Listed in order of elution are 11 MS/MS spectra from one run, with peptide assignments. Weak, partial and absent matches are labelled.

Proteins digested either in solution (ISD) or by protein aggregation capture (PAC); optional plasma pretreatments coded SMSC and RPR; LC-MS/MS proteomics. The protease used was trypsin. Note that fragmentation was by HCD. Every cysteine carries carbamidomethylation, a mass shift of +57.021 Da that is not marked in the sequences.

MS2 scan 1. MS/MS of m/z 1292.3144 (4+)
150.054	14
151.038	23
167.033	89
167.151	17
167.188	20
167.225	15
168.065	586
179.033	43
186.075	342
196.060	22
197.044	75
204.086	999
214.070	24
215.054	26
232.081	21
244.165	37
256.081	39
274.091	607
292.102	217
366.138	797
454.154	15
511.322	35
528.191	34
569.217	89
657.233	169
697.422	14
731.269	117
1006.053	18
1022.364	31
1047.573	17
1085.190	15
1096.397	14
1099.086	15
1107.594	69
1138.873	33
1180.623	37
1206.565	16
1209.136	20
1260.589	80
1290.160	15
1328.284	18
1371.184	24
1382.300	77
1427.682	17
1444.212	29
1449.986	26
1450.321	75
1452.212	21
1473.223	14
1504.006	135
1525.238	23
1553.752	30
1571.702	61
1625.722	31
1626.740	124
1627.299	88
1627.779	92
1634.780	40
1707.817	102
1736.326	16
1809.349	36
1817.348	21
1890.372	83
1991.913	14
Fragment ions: nothing assigned
ID: unidentified

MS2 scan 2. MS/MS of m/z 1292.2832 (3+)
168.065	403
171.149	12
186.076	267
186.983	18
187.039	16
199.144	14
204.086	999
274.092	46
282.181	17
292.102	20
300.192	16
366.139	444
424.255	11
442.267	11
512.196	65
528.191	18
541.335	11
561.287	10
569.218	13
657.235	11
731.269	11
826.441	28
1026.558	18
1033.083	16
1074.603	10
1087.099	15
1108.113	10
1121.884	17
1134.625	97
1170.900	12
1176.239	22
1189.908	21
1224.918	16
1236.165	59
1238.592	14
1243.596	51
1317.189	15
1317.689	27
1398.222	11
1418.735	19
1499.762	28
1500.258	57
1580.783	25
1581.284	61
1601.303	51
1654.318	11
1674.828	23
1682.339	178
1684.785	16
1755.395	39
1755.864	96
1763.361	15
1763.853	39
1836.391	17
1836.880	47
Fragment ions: 561.287 y5 | 826.441 y7 +HK | 1026.558 y9 +SI | 199.144 b2 +VV | 300.192 b3 +T | 541.335 b6 +VAA | 282.181 b3-H2O | 171.149 a2 | 168.065 HexNAc-2H2O oxonium | 186.076 HexNAc-H2O oxonium | 204.086 HexNAc oxonium | 366.139 HexHexNAc oxonium | 512.196 HexHexNAcFuc oxonium | 528.191 Hex2HexNAc oxonium | 1033.083 Y0^2 | 1134.625 Y1^2 | 1236.165 Y2^2 | 1317.189 Y3^2 | 1398.222 Y4^2 | 1317.689 Y3^2 iso1
ID: VVTVAALGTNISIHKDEIGK with an N-glycan of about 1810 Da, composition not settled
Estimated confidence: 90%
Runners-up: n/a

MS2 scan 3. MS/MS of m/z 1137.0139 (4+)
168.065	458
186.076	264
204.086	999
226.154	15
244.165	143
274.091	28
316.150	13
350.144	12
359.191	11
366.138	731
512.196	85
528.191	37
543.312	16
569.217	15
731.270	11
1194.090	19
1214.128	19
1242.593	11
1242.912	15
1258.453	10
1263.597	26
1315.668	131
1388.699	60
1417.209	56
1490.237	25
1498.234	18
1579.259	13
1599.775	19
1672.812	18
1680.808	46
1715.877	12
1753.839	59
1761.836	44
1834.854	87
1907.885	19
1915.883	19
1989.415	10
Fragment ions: nothing assigned
ID: unidentified

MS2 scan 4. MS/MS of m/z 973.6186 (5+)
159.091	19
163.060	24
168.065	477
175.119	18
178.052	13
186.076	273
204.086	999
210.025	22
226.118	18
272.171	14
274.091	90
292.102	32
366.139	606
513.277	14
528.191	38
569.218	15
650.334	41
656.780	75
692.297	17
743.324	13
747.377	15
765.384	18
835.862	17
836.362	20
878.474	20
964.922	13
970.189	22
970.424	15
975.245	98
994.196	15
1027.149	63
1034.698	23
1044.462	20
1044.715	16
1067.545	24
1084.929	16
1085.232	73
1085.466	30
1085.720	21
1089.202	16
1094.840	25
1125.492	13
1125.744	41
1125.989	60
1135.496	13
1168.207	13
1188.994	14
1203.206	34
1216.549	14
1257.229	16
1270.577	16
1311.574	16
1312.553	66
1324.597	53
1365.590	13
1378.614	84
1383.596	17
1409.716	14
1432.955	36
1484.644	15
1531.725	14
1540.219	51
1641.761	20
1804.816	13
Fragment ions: 513.277 y5 | 650.334 y6 +H | 1312.553 y12 | 656.780 y12^2 | 1383.596 y13 +A | 692.297 y13^2 | 1484.644 y14 +T | 835.862 y15^2 +W | 226.118 b4^2 | 765.384 b8 | 878.474 b9 +I | 747.377 b14^2 | 1365.590 y13-H2O | 168.065 HexNAc-2H2O oxonium | 186.076 HexNAc-H2O oxonium | 204.086 HexNAc oxonium | 366.139 HexHexNAc oxonium | 528.191 Hex2HexNAc oxonium | 1027.149 Y1^3 | 1094.840 Y2^3 | 1540.219 Y1^2 | 1641.761 Y2^2 | 159.091 immonium W | 836.362 y15^2 iso1
ID: AEIHGGSLINLTWTAPGDDYDHGTAHK plus an N-glycan near 1988 Da; its composition is open
Estimated confidence: 90%
Runners-up: n/a

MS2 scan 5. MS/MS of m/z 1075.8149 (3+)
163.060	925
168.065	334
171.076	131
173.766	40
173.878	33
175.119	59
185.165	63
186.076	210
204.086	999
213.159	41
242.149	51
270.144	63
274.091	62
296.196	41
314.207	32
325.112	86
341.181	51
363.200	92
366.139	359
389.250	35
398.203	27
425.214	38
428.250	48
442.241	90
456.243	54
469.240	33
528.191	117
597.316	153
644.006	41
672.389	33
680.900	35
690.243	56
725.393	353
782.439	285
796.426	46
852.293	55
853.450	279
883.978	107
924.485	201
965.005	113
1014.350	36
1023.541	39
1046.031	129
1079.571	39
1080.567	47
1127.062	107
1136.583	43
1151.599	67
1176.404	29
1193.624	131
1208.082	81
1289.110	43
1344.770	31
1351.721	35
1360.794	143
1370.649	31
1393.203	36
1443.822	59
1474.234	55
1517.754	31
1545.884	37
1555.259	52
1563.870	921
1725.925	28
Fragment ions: 175.119 y1 +R | 389.250 y3 +TL | 213.159 b2 +VI | 314.207 b3 +T | 296.196 b3-H2O | 185.165 a2 | 168.065 HexNAc-2H2O oxonium | 186.076 HexNAc-H2O oxonium | 204.086 HexNAc oxonium | 366.139 HexHexNAc oxonium | 528.191 Hex2HexNAc oxonium | 680.900 Y0^2 | 782.439 Y1^2 | 883.978 Y2^2 | 965.005 Y3^2 | 1046.031 Y4^2 | 1127.062 Y5^2 | 1360.794 Y0 | 1563.870 Y1 | 428.250 internal TVQV
ID: VITVQVANFTLR carrying about 1865 Da of N-glycan of unsettled composition
Estimated confidence: 90%
Runners-up: n/a

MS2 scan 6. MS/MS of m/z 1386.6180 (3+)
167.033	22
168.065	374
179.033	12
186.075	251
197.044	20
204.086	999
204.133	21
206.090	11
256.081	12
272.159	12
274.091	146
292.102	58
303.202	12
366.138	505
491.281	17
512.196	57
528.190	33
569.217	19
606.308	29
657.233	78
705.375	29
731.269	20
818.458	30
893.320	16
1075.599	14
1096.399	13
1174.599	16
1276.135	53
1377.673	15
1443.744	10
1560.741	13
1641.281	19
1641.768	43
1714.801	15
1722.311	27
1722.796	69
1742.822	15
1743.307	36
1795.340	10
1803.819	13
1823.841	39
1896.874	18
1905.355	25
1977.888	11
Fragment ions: 204.133 y2 +GK | 303.202 y3 +V | 491.281 y5 +ST | 606.308 y6 +D | 705.375 y7 +V | 818.458 y8 +I | 1075.599 y11 +GTV | 272.159 b3 +GLT | 168.065 HexNAc-2H2O oxonium | 186.075 HexNAc-H2O oxonium | 204.086 HexNAc oxonium | 366.138 HexHexNAc oxonium | 512.196 HexHexNAcFuc oxonium | 528.190 Hex2HexNAc oxonium | 1174.599 Y0^2 | 1276.135 Y1^2 | 1377.673 Y2^2
ID: GLTLQNSQWMNGTVIVDSTVGK plus an N-glycan near 1810 Da; its composition is open
Estimated confidence: 90%
Runners-up: n/a

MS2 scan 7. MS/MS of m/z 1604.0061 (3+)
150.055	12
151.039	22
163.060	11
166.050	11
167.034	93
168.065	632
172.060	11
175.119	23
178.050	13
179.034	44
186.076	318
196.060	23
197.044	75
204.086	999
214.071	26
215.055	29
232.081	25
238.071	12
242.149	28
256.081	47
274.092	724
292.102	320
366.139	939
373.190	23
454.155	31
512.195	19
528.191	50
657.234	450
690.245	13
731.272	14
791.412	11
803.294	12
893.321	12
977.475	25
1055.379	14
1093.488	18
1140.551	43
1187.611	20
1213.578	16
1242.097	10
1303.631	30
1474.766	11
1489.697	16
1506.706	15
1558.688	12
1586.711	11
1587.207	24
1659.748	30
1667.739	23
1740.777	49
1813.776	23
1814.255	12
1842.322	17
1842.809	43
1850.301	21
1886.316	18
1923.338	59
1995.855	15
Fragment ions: 175.119 y1 +R | 242.149 b2 +IQ | 373.190 b3 +M | 791.412 b7 | 977.475 b9 +GE | 1187.611 b11 +PL | 168.065 HexNAc-2H2O oxonium | 186.076 HexNAc-H2O oxonium | 204.086 HexNAc oxonium | 274.092 NeuAc-H2O oxonium | 292.102 NeuAc oxonium | 366.139 HexHexNAc oxonium | 512.195 HexHexNAcFuc oxonium | 528.191 Hex2HexNAc oxonium | 657.234 HexHexNAcNeuAc oxonium | 1140.551 Y1^2 | 1213.578 Y1+Fuc^2 | 1242.097 Y2^2
ID: IQMLSFAGEPLPQNSSMAR plus an N-glycan near 2733 Da; its composition is open
Estimated confidence: 90%
Runners-up: n/a

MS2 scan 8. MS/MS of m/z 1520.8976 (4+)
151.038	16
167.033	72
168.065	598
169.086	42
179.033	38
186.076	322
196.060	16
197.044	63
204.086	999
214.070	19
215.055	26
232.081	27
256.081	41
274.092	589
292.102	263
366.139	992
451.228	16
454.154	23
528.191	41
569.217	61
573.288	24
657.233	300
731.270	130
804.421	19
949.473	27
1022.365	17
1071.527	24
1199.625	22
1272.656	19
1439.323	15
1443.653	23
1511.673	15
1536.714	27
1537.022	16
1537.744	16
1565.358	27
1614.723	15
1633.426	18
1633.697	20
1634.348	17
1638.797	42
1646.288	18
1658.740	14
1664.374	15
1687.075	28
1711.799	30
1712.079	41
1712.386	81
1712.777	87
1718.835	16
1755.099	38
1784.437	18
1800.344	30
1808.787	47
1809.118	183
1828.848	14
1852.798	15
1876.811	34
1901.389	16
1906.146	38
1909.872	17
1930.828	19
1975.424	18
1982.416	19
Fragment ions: nothing assigned
ID: unassigned

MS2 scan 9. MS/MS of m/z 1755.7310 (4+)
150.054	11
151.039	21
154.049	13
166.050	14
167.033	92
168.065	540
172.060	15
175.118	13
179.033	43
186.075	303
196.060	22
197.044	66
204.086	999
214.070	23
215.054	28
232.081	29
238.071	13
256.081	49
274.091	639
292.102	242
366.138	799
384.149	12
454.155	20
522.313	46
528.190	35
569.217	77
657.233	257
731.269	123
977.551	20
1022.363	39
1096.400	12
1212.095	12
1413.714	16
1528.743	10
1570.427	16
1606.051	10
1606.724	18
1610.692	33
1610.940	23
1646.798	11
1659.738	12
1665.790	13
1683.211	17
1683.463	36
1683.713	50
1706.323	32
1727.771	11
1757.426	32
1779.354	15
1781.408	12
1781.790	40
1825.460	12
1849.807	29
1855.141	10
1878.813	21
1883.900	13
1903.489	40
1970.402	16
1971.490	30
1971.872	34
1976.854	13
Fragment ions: 175.118 y1 +R | 522.313 y4 +PHL | 977.551 y8 | 1413.714 y12 | 1528.743 y13 +D | 1665.790 y14 +H | 1883.900 y16 +AF | 168.065 HexNAc-2H2O oxonium | 186.075 HexNAc-H2O oxonium | 204.086 HexNAc oxonium | 274.091 NeuAc-H2O oxonium | 292.102 NeuAc oxonium | 366.138 HexHexNAc oxonium | 528.190 Hex2HexNAc oxonium | 657.233 HexHexNAcNeuAc oxonium | 1706.323 Y1^2 | 1779.354 Y1+Fuc^2
ID: INGTQICPNDLVAFHDFSSDLENVPHLR with an N-glycan of about 3809 Da, composition not settled, taking the precursor as the M+2 isotope peak
Estimated confidence: 90%
Runners-up: n/a

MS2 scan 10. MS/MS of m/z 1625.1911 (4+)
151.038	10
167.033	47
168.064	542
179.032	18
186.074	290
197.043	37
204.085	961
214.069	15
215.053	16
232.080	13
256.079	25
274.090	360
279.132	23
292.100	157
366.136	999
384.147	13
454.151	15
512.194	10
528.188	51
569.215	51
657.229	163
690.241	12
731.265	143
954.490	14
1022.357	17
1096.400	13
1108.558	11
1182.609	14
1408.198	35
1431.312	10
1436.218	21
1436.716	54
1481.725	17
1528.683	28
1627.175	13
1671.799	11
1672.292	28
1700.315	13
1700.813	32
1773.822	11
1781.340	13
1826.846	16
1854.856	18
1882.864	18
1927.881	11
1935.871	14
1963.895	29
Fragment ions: nothing assigned
ID: unknown

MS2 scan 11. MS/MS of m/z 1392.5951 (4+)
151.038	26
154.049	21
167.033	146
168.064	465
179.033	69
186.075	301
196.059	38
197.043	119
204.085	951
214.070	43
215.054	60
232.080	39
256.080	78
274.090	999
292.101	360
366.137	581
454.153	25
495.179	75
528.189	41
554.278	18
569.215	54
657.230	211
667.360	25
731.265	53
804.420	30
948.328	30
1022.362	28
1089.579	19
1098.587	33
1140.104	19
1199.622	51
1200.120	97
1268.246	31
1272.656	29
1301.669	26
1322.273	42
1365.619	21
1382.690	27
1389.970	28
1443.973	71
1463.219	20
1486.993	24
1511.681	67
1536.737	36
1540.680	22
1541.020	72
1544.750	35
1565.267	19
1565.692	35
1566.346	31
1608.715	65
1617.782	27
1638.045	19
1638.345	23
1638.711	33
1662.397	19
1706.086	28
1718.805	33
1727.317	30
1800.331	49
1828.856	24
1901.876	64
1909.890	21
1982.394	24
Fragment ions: nothing assigned
ID: no confident match